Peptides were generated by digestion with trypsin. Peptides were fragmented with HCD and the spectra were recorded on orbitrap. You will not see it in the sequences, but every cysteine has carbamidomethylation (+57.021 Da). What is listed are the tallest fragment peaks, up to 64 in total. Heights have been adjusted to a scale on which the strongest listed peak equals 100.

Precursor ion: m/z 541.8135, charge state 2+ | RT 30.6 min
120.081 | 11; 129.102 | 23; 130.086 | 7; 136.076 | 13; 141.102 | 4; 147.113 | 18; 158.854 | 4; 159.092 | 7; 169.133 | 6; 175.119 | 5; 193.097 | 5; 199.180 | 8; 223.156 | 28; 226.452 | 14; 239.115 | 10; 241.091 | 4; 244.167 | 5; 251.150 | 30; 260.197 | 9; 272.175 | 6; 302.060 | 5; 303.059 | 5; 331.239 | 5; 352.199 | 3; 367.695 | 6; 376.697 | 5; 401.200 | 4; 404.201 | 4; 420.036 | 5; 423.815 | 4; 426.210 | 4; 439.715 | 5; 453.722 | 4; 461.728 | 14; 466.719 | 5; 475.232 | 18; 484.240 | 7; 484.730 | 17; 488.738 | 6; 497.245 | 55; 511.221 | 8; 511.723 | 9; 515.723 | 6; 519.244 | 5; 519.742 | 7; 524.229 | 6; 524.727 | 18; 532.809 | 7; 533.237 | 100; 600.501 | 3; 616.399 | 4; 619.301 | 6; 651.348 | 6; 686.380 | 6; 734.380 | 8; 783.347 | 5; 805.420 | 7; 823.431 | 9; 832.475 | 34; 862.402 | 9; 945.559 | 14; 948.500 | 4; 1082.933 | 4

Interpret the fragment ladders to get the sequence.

With a charge of 2+, the precursor at m/z 541.8135 amounts to 1081.612 Da as a neutral molecule.

y fragments, read from the C-terminus, starting with one water and one proton (19.018):
y1 147.113: +128.095 = K
y2 260.197: +113.084 = L/I
y3 331.239: +71.042 = A
y(n) 616.399: +285.160 = a mass that would fit E + R, or V + W
y(n) 832.475: +216.076 = a mass that would fit D + T, or E + S
y(n) 945.559: +113.084 = L/I
End of the y ladder to MH+: 137.06 = H

b-ion ladder, read starting at the N-terminus, from a single proton (1.007):
b2 251.150: +250.143 = a mass that would fit H + L/I
b3 352.199: +101.049 = T
b(n) 651.348: +299.149 = a mass that would fit L/I + W
b(n) 823.431: +172.083 = a mass that would fit A + T
Remainder from the last b ion to MH+ minus water: 241.18 = a mass that would fit K + L/I

From b 352.199, y 616.399 and the neutral mass: 115.03 = D
From b 651.348, y 616.399 and the neutral mass: 184.12 = a mass that would fit A + L/I
From b 651.348, y 331.239 and the neutral mass: 101.04 = T

Combined: HLTD[184.12 Da]TALK. These steps give only the mass of each gap. Read L as L or I.

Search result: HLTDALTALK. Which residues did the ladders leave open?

184.12: AL, 184.121 by calculation
Its calculated mass is 1081.613 Da, and the precursor gives 1081.612.

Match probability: 99%
Peak labels: [(147.113, "y1"), (260.197, "y2"), (331.239, "y3"), (616.399, "y6"), (832.475, "y8"), (945.559, "y9"), (251.150, "b2"), (352.199, "b3"), (651.348, "b6"), (376.697, "b7²⁺"), (823.431, "b8"), (129.102, "y1-H2O"), (130.086, "y1-NH3"), (734.380, "b7-H2O"), (367.695, "b7-H2O²⁺"), (805.420, "b8-H2O"), (223.156, "a2"), (532.809, "p-H2O²⁺"), (401.200, "LTDA internal")]